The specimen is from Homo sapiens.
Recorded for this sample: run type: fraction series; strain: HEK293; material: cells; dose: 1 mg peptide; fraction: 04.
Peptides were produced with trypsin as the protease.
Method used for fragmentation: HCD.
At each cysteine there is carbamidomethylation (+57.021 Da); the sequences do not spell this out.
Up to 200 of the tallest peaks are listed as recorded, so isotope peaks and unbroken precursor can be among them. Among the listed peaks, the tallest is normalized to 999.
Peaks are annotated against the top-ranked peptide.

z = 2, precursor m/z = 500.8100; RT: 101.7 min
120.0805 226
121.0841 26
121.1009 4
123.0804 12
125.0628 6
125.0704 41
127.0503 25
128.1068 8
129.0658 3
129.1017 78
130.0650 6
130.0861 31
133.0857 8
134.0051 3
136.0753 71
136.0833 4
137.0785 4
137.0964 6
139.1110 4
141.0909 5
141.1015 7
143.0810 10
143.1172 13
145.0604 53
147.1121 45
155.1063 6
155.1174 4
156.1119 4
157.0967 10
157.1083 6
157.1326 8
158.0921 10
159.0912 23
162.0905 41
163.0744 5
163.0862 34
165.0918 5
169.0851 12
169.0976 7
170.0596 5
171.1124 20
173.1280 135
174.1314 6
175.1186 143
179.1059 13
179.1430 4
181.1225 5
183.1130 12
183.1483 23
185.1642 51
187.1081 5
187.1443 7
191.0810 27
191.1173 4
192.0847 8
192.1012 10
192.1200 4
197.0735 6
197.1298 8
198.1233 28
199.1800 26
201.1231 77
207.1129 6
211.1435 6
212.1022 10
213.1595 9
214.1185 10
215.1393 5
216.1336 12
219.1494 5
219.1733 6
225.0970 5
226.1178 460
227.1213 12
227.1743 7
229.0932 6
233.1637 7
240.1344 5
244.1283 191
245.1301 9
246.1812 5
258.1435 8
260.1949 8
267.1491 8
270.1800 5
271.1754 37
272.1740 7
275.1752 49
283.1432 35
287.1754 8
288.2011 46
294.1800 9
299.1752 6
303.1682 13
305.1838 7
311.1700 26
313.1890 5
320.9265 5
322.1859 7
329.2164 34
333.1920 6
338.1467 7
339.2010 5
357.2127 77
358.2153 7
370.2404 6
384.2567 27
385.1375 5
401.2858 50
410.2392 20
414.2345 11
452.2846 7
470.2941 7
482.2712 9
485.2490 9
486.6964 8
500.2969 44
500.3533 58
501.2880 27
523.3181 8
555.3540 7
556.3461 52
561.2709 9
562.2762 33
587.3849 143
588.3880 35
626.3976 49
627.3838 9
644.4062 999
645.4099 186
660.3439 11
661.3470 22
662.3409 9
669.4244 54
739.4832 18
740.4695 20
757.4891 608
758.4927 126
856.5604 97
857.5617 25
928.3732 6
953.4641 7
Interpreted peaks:
y1 175.1186
y2 288.2011
y3 401.2858
y5 587.3849
y6 644.4062
y7 757.4891
y8 856.5604
b1 145.0604
b2 244.1283
b3 357.2127
b4 414.2345
y1-H2O 157.1083
y1-NH3 158.0921
y2-NH3 271.1754
y3-NH3 384.2567
y6-H2O 626.3976
y6-NH3 627.3838
y7-H2O 739.4832
y7-NH3 740.4695
y7-H2O(2+) 370.2404
b2-H2O 226.1178
b3-H2O 339.2010
a2 216.1336
a3 329.2164
int IG-CO 143.1172
int SV-H2O 169.0976
int IG 171.1124
int VI-CO 185.1642
int SV 187.1081
int LL-CO 199.1800
int VI 213.1595
int LL 227.1743
int IGS-H2O 240.1344
int IGS 258.1435
int VIG 270.1800
b2-H2O iso1 227.1213
b2 iso1 245.1301
b3 iso1 358.2153
y5 iso1 588.3880
y6 iso1 645.4099
y7 iso1 758.4927
y8 iso1 857.5617
Proposed peptide: [+43.0058]-TVIGSVLLR
Confidence: near certain, 99%
Modified residues: carbamylation on the N-terminus | Elemental formula: C44H81N13O13 | Calculated mass: 999.6077 Da | Explained intensity: 66% | Bond coverage: 7 of 8 | Protein: AP-3 complex subunit beta-1 (AP3B1, O00203) | Position in protein: 1077-1085 | Protein's organism: Homo sapiens | Stretches of unproven order: S5-V6